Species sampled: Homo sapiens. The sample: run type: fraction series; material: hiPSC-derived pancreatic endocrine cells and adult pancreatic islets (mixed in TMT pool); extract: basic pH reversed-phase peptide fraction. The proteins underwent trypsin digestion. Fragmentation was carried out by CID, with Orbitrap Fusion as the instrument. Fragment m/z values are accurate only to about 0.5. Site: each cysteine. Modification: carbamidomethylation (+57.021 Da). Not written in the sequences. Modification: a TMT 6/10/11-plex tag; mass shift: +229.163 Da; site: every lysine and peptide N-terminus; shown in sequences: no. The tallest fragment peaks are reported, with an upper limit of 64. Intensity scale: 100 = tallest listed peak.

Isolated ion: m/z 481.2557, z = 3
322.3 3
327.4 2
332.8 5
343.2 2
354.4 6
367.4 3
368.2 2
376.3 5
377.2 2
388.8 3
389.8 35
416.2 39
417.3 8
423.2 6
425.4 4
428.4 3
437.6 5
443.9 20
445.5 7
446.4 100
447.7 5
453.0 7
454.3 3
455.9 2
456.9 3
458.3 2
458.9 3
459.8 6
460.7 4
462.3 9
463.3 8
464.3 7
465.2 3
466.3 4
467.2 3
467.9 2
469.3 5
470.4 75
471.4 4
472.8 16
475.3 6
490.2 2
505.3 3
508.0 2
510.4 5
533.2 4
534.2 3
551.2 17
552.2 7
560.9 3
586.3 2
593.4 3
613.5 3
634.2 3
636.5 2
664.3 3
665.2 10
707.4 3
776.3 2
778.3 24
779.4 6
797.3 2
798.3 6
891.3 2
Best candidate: FGMAAALAGTM[Oxidation]R (secure)
Modifications: oxidation on M11 | Chemical formula: C59[13C]4H105N16[15N]O17S2 | Precursor mass error: +2.2 ppm | Intensity explained: 50% | Backbone bonds with an ion: 4 of 11 | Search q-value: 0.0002 | From protein: Very long-chain specific acyl-CoA dehydrogenase, mitochondrial (ACADVL, P49748) | Species: Homo sapiens | Order not shown by the fragments: F1-A5, A8-G9, T10-R12
Fragment matches: 389.8: b6 2+; 416.2: b2-H2O; 417.3: b2-H2O isotope; 423.2: y3; 446.4: b7 2+; 462.3: y4-H2O; 472.8: b8-H2O 2+; 551.2: y5; 552.2: y5 isotope; 664.3: y6; 707.4: b5; 778.3: b6; 779.4: b6 isotope; 891.3: b7